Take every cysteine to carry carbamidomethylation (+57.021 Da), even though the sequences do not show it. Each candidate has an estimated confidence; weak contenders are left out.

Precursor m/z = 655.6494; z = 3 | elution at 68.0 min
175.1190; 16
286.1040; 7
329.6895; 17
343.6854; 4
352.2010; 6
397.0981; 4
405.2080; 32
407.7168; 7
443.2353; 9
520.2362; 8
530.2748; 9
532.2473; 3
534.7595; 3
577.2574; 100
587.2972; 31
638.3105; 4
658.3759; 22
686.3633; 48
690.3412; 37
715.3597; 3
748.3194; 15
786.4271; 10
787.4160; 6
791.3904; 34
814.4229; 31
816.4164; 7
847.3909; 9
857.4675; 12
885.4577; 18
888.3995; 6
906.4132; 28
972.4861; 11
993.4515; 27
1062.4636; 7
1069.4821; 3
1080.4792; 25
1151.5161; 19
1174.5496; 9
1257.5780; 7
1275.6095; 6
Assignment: MRELGVQASSDTIGDTER
Conf.: high
Chemical formula: C78H133N25O32S
Monoisotopic mass: 1963.9269 Da
Bonds covered: 13 of 17
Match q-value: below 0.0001
Residues the ladder does not order: M1-L4, T16-E17
Assignments:
175.1190; 16 = y1+
286.1040; 7 = ?
329.6895; 17 = ?
343.6854; 4 = b6++
352.2010; 6 = ?
397.0981; 4 = ?
405.2080; 32 = y3+
407.7168; 7 = b7++
443.2353; 9 = b8++
520.2362; 8 = y4+
530.2748; 9 = b4+
532.2473; 3 = ?
534.7595; 3 = ?
577.2574; 100 = y5+
587.2972; 31 = b5+
638.3105; 4 = b12++
658.3759; 22 = ?
686.3633; 48 = b6+
690.3412; 37 = y6+
715.3597; 3 = ?
748.3194; 15 = ?
786.4271; 10 = a7+
787.4160; 6 = ?
791.3904; 34 = y7+
814.4229; 31 = b7+
816.4164; 7 = ?
847.3909; 9 = ?
857.4675; 12 = a8+
885.4577; 18 = b8+
888.3995; 6 = y8-H2O+
906.4132; 28 = y8+
972.4861; 11 = b9+
993.4515; 27 = y9+
1062.4636; 7 = y10-H2O+
1069.4821; 3 = ?
1080.4792; 25 = y10+
1151.5161; 19 = y11+
1174.5496; 9 = b11+
1257.5780; 7 = b12-H2O+
1275.6095; 6 = b12+

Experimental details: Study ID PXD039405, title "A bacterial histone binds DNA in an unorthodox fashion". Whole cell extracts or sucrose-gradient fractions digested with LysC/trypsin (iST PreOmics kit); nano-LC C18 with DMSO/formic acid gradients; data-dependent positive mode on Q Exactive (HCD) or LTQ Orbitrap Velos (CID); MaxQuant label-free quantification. Experimental condition: organism: Bdellovibrio bacteriovorus; material: cells; extract: whole cell extract; method: Q Exactive, HCD, 120 min gradient. Digest: trypsin. Precursors were fragmented using HCD.